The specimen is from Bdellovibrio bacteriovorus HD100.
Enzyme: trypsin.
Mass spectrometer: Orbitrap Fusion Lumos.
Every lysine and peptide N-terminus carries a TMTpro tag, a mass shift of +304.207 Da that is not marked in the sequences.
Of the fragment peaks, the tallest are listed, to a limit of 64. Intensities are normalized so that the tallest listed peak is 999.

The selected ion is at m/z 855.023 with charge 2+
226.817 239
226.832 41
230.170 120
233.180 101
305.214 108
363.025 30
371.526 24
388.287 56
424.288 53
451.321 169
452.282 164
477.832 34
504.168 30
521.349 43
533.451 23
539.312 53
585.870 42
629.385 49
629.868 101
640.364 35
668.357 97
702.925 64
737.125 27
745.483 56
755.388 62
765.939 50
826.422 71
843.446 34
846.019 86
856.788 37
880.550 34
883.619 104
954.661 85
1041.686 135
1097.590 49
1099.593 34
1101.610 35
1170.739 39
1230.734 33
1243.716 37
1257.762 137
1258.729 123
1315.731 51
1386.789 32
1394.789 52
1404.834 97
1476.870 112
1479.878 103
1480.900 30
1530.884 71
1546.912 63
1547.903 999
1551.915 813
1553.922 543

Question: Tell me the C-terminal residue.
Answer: K, lysine.

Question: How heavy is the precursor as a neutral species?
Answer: It comes to 1708.031 Da, via (m/z − 1.00728) × 2.

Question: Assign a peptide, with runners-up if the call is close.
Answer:
1) FSESAKK	99%

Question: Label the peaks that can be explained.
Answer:
ion	m/z
y1	451.32
y2	883.62
y3	954.66
y4	1041.69
y4^2+	521.35
y5	1170.74
y5^2+	585.87
y6	1257.76
y6^2+	629.39
b1	452.28
b2	539.31
b3	668.36
b4	755.39
b5	826.42
b6	1258.73
b6^2+	629.87
a1	424.29
a3	640.36
a6	1230.73
precursor-18^2+	846.02
whole tag	305.21

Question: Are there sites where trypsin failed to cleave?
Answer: Count: 1. Location: after K6.

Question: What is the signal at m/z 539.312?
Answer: The signal at m/z 539.312 is annotated b2: the first 2 residues (FS), charge 1+.